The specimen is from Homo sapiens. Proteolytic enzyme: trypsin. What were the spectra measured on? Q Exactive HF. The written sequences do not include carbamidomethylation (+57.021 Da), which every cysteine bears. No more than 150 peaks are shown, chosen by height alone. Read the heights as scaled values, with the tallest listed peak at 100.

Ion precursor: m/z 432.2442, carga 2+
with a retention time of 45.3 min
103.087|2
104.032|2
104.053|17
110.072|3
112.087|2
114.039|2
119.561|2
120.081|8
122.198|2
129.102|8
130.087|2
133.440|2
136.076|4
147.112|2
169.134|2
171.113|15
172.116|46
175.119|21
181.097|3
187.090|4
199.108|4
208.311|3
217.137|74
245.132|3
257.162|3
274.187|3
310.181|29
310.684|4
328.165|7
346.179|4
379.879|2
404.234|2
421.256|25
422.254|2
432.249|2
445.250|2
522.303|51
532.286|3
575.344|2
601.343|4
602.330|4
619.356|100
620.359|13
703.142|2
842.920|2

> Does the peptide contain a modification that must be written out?
No.

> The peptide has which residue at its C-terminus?
It is arginine (R).

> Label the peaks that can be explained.
- 175.12: y1 +R
- 274.19: y2 +V
- 421.26: y3 +F
- 522.30: y4 +T
- 619.36: y5 +P
- 310.18: y5++
- 245.13: b2 +ML
- 257.16: y2-NH3
- 601.34: y5-H2O
- 602.33: y5-NH3
- 217.14: a2
- 171.11: internal PT-CO
- 181.10: internal PT-H2O
- 199.11: internal PT
- 328.17: internal PTF-H2O
- 346.18: internal PTF
- 104.05: immonium M
- 112.09: immonium R-NH3
- 120.08: immonium F
- 310.68: y5++ M+1
- 620.36: y5 M+1

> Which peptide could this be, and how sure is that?
MLPTFVR
Confidence: almost certain

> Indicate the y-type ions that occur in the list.
y1, y2, y3, y4 and y5.

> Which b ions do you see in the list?
b2.

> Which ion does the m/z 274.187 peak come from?
That's y2 at m/z 274.187, in other words the last 2 residues (VR), charge 1+.